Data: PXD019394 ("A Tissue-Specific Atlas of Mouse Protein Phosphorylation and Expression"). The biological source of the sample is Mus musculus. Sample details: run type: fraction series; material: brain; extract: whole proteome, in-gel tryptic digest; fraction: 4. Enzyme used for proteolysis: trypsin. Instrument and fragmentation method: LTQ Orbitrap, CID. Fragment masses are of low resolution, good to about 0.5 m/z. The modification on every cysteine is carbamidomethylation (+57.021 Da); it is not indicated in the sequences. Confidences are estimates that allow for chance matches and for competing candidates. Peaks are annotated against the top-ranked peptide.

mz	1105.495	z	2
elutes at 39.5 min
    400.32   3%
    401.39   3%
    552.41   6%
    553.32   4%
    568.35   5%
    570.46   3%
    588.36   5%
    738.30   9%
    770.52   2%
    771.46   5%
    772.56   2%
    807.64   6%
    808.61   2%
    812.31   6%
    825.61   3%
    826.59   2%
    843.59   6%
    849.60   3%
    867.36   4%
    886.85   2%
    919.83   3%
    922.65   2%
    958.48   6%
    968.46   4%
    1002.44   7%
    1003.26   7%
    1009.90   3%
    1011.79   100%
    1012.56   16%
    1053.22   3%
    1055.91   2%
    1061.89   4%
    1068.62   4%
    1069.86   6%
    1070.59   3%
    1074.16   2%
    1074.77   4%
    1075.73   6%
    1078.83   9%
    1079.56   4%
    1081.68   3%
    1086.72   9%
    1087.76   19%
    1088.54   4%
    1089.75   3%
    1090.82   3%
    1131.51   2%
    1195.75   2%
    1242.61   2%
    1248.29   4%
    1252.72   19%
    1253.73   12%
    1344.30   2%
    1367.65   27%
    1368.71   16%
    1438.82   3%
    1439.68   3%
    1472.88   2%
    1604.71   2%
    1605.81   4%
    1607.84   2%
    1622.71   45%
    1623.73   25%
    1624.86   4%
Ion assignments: y4 568.35; y6 +GL 738.30; y7 +E 867.36; y8 +T 968.46; y10 +VQ 1195.75; y11 +G 1252.72; y12 +N[Deamidated] 1367.65; y13 +A 1438.82; y15 +PS 1622.71; y19²⁺ 1011.79; b6 588.36; b9 +PSA 843.59; b10 +N[Deamidated] 958.48; b13 +GVQ 1242.61; b15 +TE 1472.88; y9-NH3 1079.56; y15-H2O 1604.71; y15-NH3 1605.81; b6-H2O 570.46; y11 13C 1253.73; y12 13C 1368.71; y15 13C 1623.73
Leading candidate: STPSSQPSAN[Deamidated]GVQTEGLDYDR (0.99)
Mods: deamidation on N10
Molecular formula: C90H140N26O39
Calculated monoisotopic mass: 2208.9771 Da
Bonds covered: 10 of 20
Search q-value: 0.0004
Source protein: Protein enabled homolog (Enah, Q03173)
Measured neutral mass: 2208.975 Da
Order not fixed by the main ion series: S1-T2, P3-Q6, P7-S8, V12-Q13, G16-L17, D18-R21